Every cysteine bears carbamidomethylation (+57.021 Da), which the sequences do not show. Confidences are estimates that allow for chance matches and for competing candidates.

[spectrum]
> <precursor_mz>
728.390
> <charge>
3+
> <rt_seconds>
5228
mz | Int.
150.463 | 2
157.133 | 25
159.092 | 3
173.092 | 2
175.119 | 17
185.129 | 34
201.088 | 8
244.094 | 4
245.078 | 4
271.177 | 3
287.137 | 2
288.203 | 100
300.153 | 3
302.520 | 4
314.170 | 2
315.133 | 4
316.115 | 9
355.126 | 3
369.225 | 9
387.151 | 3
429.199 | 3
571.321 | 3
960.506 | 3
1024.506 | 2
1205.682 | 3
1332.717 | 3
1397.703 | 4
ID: IAEDAGAVAVM[Oxidation]ALERVPADIR
Confidence: strong
Calculated monoisotopic mass: 2182.1416 Da; Matched intensity: 84%; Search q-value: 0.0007; Precursor neutral mass: 2182.148 Da; Order taken from the database: I1-A2, A5-V16, P17-D19
What each peak is: [(175.119, "y1"), (288.203, "y2"), (571.321, "y5"), (185.129, "b2"), (314.170, "b3"), (429.199, "b4"), (271.177, "y2-NH3"), (157.133, "a2"), (173.092, "int AE-CO"), (201.088, "int AE"), (244.094, "int DAG"), (245.078, "int ED"), (315.133, "int DAGA"), (316.115, "int AED"), (387.151, "int AEDA")]

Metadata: Sample organism: Microbacterium sp. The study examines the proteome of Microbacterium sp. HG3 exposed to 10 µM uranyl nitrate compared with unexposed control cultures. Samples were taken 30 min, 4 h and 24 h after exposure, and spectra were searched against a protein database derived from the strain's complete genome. The sample: strain: HG3. Digestion enzyme: trypsin. Which instrument? Q Exactive HF.